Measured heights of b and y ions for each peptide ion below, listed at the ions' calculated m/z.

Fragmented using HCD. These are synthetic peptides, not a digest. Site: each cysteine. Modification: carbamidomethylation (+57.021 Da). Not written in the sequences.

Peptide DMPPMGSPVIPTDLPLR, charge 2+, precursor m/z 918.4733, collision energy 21
m=247.075 i=0.01 <b2>; m=344.127 i=0.01 <b3>; m=385.256 i=0.02 <y3>;
m=498.340 i=0.01 <y4>; m=572.221 i=0.01 <b5>; m=629.242 i=0.01 <b6>;
m=716.274 i=0.05 <b7>; m=795.440 i=1.00 <y15(2+)>; m=811.467 i=0.10 <y7>;
m=860.960 i=0.01 <y16(2+)>; m=924.551 i=0.01 <y8>; m=1025.479 i=0.05 <b10>;
m=1120.672 i=0.09 <y10>; m=1207.704 i=0.02 <y11>; m=1264.726 i=0.03 <y12>;
m=1338.607 i=0.01 <b13>; m=1395.766 i=0.01 <y13>; m=1451.691 i=0.01 <b14>;
m=1492.819 i=0.04 <y14>

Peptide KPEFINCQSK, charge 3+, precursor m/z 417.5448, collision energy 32
m=147.113 i=0.10 <y1>; m=226.155 i=0.27 <b2>; m=234.145 i=0.20 <y2>;
m=261.621 i=0.02 <y4(2+)>; m=355.198 i=0.19 <b3>; m=362.203 i=0.07 <y3>;
m=445.215 i=0.01 <b7(2+)>; m=502.266 i=1.00 <b4>; m=522.234 i=0.25 <y4>;
m=615.350 i=0.18 <b5>; m=636.277 i=0.31 <y5>; m=729.393 i=0.04 <b6>;
m=749.361 i=0.01 <y6>

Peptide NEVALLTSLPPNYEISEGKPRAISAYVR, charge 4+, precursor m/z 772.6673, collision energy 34
m=175.119 i=0.12 <y1>; m=244.093 i=0.43 <b2>; m=343.161 i=0.34 <b3>;
m=414.198 i=0.19 <b4>; m=468.275 i=0.03 <y8(2+)>; m=508.288 i=0.01 <y4>;
m=516.801 i=0.02 <y9(2+)>; m=527.282 i=0.10 <b5>; m=609.359 i=0.11 <y11(2+)>;
m=640.366 i=0.05 <b6>; m=673.881 i=0.02 <y12(2+)>; m=684.029 i=0.13 <y18(3+)>;
m=716.380 i=1.00 <y19(3+)>; m=717.397 i=0.48 <y13(2+)>; m=741.414 i=0.03 <b7>;
m=773.939 i=0.13 <y14(2+)>; m=779.441 i=0.02 <y7>; m=838.460 i=0.11 <y15(2+)>;
m=919.992 i=0.07 <y16(2+)>; m=977.013 i=0.07 <y17(2+)>; m=1025.539 i=0.30 <y18(2+)>;
m=1074.066 i=0.54 <y19(2+)>; m=1130.608 i=0.02 <y20(2+)>; m=1224.648 i=0.03 <y22(2+)>

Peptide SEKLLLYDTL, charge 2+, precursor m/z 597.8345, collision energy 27
m=132.102 i=0.48 <y1>; m=217.082 i=0.63 <b2>; m=233.150 i=1.00 <y2>;
m=345.177 i=0.12 <b3>; m=348.177 i=0.15 <y3>; m=458.261 i=0.41 <b4>;
m=481.763 i=0.11 <b8(2+)>; m=511.240 i=0.10 <y4>; m=532.287 i=0.29 <b9(2+)>;
m=571.345 i=0.65 <b5>; m=624.324 i=0.10 <y5>; m=684.429 i=0.89 <b6>;
m=847.492 i=0.64 <b7>; m=962.519 i=0.81 <b8>; m=978.587 i=0.18 <y8>;
m=1063.567 i=0.20 <b9>

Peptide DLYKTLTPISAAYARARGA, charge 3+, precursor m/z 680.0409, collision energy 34
m=147.076 i=0.01 <y2>; m=229.118 i=0.19 <b2>; m=374.215 i=0.01 <y4>;
m=392.182 i=0.04 <b3>; m=453.749 i=0.01 <y9(2+)>; m=497.265 i=0.02 <y10(2+)>;
m=520.277 i=0.01 <b4>; m=523.300 i=0.01 <b9(2+)>; m=553.807 i=0.01 <y11(2+)>;
m=566.816 i=0.03 <b10(2+)>; m=602.333 i=0.41 <y12(2+)>; m=602.335 i=0.41 <b11(2+)>;
m=621.324 i=0.05 <b5>; m=652.857 i=0.31 <y13(2+)>; m=709.399 i=0.41 <y14(2+)>;
m=734.408 i=0.01 <b6>; m=759.923 i=1.00 <y15(2+)>; m=764.416 i=0.01 <y7>;
m=823.970 i=0.31 <y16(2+)>; m=835.453 i=0.02 <y8>; m=835.456 i=0.02 <b7>;
m=905.502 i=0.10 <y17(2+)>; m=906.490 i=0.05 <y9>; m=993.522 i=0.01 <y10>;
m=1203.659 i=0.02 <y12>; m=1203.662 i=0.02 <b11>

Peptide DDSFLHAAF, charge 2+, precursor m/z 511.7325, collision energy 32
m=166.086 i=1.00 <y1>; m=231.061 i=0.79 <b2>; m=237.123 i=0.09 <y2>;
m=318.093 i=0.19 <b3>; m=353.190 i=0.02 <y6(2+)>; m=445.219 i=0.44 <y4>;
m=465.162 i=0.04 <b4>; m=558.303 i=0.33 <y5>; m=578.246 i=0.03 <b5>;
m=705.372 i=0.18 <y6>; m=715.305 i=0.15 <b6>; m=786.342 i=0.25 <b7>;
m=792.404 i=0.29 <y7>; m=857.379 i=0.13 <b8>; m=907.431 i=0.02 <y8>